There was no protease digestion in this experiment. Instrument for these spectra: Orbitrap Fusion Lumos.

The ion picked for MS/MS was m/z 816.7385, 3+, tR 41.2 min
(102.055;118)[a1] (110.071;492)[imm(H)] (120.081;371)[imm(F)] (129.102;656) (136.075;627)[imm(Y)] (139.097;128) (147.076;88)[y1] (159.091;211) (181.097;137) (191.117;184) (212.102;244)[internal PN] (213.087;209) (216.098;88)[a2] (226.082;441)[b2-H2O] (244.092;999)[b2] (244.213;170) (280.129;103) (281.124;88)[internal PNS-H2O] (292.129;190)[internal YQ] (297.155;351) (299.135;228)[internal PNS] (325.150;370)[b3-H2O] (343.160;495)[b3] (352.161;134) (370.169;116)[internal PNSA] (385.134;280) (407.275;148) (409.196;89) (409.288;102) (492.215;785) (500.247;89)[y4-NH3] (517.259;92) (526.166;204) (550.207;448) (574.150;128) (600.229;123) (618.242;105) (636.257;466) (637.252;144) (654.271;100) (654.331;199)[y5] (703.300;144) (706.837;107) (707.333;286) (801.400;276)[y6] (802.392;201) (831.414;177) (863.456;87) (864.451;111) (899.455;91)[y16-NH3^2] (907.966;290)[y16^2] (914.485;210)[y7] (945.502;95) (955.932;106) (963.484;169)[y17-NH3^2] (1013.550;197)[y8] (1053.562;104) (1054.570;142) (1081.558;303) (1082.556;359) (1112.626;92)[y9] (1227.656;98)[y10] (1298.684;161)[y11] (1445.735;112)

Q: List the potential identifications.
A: ENVYQPNSAFADVVIFHQNKQ
Probability: 0.99

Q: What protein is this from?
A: LOW QUALITY PROTEIN: homeobox protein 2-like (LOC108253070, A0A3Q0J9Q9), residues 135 to 155; the same sequence is also encoded elsewhere (other genes: 1).

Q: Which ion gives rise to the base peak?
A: The signal at m/z 244.092 corresponds to b2, namely the first 2 residues (EN), charge 1+.

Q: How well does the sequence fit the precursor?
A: The calculated m/z is 816.7363, so the error is +2.7 ppm.

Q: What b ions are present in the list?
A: b2 and b3.